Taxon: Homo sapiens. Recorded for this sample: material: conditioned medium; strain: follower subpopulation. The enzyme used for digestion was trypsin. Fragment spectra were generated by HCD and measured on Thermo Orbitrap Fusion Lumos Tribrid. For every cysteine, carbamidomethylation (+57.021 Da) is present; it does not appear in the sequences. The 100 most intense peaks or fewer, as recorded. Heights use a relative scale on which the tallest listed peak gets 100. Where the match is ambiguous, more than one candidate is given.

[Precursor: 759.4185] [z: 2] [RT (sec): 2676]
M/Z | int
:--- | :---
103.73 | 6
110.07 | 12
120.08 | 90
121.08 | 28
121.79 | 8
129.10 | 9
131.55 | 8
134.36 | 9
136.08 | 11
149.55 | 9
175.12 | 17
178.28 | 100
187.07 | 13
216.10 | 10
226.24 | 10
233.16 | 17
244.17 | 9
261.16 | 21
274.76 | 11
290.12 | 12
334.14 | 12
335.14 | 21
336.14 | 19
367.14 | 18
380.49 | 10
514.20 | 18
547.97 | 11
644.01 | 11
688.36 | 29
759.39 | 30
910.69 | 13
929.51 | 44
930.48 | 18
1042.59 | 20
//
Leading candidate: LFSQILQGEDIVR (prob. 90%)
Modified residues: none
Chemical formula: C68H112N18O21
Bonds covered: 5 of 12
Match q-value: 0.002
Termini: one end was not made by the enzyme
Order taken from the database: L1-F2, S3-Q4, L6-Q7, G8-V12
Fragment ions: 120.08 imm. F; 175.12 y1; 233.16 a2; 261.16 b2; 688.36 y6; 929.51 y8; 1042.59 y9